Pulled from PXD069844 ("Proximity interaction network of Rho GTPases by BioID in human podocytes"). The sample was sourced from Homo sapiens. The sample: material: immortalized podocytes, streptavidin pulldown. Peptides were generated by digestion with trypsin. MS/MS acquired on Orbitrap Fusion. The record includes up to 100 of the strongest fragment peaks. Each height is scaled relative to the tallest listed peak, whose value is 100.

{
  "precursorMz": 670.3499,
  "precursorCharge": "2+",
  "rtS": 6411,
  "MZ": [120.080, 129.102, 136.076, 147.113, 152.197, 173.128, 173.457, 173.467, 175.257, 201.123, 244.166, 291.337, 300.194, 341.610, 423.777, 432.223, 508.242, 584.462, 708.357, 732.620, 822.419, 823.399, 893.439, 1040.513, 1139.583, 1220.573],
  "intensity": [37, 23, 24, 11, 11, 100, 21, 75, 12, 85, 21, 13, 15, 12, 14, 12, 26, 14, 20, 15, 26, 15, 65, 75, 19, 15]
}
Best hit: SLVFANSISC(cm)IK
Certainty: almost certain
Not ruled out: none found
Modified residues: carboxymethylation on C10 | Chemical formula: C59H98N14O19S | Theoretical neutral mass: 1338.6853 Da | Error: -0.1 ppm | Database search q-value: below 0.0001 | Order not fixed by the main ion series: S1-L2, S7-I8, S9-I11
Ions assigned: 147.113: y1 +K, 508.242: y4 +SC(cm)I, 708.357: y6 +SI, 822.419: y7 +N, 893.439: y8 +A, 1040.513: y9 +F, 1139.583: y10 +V, 201.123: b2 +SL, 300.194: b3 +V, 129.102: y1-H2O, 173.128: a2, 432.223: int VFAN, 120.080: imm(F)